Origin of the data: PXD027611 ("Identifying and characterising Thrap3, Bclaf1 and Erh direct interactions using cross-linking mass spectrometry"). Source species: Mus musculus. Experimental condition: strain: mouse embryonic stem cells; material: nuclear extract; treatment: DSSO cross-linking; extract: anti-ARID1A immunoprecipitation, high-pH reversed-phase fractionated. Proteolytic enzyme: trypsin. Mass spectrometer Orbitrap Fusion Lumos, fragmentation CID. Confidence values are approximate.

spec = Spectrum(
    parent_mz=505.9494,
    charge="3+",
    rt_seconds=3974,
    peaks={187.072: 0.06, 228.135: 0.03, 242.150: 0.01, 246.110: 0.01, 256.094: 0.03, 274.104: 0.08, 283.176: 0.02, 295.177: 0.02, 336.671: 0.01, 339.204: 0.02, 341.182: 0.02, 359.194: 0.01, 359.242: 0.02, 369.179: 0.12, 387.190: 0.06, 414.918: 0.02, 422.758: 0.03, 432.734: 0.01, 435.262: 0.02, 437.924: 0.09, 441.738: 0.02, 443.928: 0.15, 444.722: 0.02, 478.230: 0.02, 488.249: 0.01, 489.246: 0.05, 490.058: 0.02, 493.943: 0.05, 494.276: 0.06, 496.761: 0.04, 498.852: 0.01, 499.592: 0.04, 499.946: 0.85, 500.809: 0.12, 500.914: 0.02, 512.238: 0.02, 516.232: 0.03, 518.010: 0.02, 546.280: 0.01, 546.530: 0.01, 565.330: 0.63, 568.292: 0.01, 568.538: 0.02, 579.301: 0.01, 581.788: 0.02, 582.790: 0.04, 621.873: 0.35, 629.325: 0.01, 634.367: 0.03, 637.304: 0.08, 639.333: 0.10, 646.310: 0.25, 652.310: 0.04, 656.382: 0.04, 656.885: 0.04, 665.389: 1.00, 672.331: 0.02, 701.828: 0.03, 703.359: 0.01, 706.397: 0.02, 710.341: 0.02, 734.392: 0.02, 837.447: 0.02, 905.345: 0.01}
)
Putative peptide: DASLERPIQFALR
Estimated probability: 0.99
Mods: none
Chemical formula: C67H110N20O20
Precursor mass error: +3.9 ppm
Matched intensity: 75%
Cleavages seen: 7 of 12
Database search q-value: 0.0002
Source protein: Periphilin-1 C-terminal domain-containing protein (Pphln1-ps1, Q9CZ70)
Taxon: Mus musculus
Neutral mass: 1514.826 Da
Peak assignments: 359.24 y3; 634.37 y5; 422.76 y7++; 500.81 y8++; 565.33 y9++; 621.87 y10++; 414.92 y10+++; 665.39 y11++; 443.93 y11+++; 187.07 b2; 274.10 b3; 387.19 b4; 516.23 b5; 672.33 b6; 336.67 b6++; 441.74 b8++; 579.30 b10++; 656.38 y11-H2O++; 256.09 b3-H2O; 369.18 b4-H2O; 432.73 b8-H2O++; 496.76 b9-H2O++; 246.11 a3; 359.19 a4; 499.95 precursor-H2O+++; 242.15 int. IQ; 339.20 int. PIQ; 656.89 y11-H2O++ isotope